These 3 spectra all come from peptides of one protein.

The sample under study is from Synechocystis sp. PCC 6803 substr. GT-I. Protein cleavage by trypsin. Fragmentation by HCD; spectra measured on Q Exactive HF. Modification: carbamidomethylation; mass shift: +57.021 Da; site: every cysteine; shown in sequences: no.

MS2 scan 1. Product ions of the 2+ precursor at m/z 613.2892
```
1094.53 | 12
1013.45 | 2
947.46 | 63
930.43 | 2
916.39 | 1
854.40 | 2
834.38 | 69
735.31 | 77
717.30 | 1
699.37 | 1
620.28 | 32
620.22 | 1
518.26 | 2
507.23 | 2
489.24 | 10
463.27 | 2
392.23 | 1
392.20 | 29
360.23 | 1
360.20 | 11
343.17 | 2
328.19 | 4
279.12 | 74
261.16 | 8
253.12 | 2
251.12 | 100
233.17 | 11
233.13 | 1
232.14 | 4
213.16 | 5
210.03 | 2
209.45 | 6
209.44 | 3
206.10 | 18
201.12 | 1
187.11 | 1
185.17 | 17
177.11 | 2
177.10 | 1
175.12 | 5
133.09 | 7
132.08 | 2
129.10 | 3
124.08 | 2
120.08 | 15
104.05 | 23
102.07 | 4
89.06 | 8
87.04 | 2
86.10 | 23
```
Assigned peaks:
Imm-L/I 86.10
Imm-M 104.05
Imm-F 120.08
y1 175.12
int(LV-CO) 185.17
int(LV) 213.16
y2 232.14
int(FL-CO) 233.17
a2 251.12
int(FL) 261.16
b2 279.12
int(LVD) 328.19
y3-NH3 343.17
y3 360.20
b3 392.20
y4 489.24
y5 620.28
y6-H2O 717.30
y6 735.31
y7 834.38
y8-NH3 930.43
y8 947.46
y9 1094.53
Candidate peptides:
  MFLVDMEQGR: firm

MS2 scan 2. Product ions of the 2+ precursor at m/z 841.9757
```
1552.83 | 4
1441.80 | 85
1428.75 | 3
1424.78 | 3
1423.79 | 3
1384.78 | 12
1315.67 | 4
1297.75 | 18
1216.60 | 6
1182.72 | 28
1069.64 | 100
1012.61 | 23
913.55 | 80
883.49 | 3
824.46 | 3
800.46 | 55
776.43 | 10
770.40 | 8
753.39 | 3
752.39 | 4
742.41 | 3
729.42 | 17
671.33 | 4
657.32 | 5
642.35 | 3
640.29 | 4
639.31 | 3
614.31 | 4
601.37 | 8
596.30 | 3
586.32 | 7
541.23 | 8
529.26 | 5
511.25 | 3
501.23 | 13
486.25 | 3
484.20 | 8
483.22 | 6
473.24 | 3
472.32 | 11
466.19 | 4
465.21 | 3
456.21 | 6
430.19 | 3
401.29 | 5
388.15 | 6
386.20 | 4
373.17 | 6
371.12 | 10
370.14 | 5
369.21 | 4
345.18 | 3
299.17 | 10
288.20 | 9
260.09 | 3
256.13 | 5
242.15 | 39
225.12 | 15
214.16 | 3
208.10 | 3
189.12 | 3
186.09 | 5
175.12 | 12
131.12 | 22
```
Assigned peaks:
y1 175.12
int(QG) 186.09
a2 214.16
b2-NH3 225.12
b2 242.15
int(GSD) 260.09
y2 288.20
b3 299.17
int(GSDL) 373.17
b4 386.20
int(QGSD) 388.15
y3 401.29
y4 472.32
a5 473.24
b5-H2O 483.22
b5-NH3 484.20
b5 501.23
a6 586.32
b6-H2O 596.30
y5 601.37
b6 614.31
b7 671.33
y6 729.42
a8 742.41
b8-H2O 752.39
b8 770.40
y15-H2O 2+ 776.43
y7 800.46
b9 883.49
y8 913.55
y9 1012.61
y10 1069.64
y11 1182.72
y12 1297.75
y13 1384.78
y14-H2O 1423.79
y14-NH3 1424.78
y14 1441.80
y15-NH3 1552.83
Candidate peptides:
  IQGSDLGVIAQEAILR: firm

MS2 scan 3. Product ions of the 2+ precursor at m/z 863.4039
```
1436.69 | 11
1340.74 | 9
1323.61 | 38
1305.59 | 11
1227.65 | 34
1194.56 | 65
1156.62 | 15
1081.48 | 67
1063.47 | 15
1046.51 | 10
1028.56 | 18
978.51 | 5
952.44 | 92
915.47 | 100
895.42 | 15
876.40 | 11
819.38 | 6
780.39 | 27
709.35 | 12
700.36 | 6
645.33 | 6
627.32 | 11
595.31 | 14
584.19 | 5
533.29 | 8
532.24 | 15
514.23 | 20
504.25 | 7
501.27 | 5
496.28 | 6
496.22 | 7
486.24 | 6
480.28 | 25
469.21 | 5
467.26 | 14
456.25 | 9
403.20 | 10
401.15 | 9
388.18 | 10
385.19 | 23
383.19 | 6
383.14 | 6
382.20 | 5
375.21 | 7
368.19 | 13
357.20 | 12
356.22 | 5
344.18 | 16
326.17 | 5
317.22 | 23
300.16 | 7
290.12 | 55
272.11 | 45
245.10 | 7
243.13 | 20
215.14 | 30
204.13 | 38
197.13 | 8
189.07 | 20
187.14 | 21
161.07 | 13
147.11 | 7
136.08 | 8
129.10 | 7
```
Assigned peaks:
y1-H2O 129.10
Imm-Y 136.08
y1 147.11
a2 161.07
int(TL-CO) 187.14
b2 189.07
int(TL-H2O) 197.13
y2 204.13
int(TL) 215.14
int(LE) 243.13
b3-H2O 272.11
b3 290.12
int(LEG) 300.16
y3 317.22
int(TLE-H2O) 326.17
int(TLE) 344.18
int(LEL) 356.22
a4 375.21
b4-H2O 385.19
b4 403.20
y4 480.28
a5 504.25
b5-H2O 514.23
b5 532.24
y5 595.31
b6-H2O 627.32
b6 645.33
y6 709.35
y7 780.39
y8 895.42
y9 952.44
y10-H2O 1063.47
y10 1081.48
y11 1194.56
y12-H2O 1305.59
y12 1323.61
y13 1436.69
Candidate peptides:
  GMTLELEGDANDYLGK: firm

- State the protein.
  Ferredoxin-dependent glutamate synthase 1 (gltB, P55037).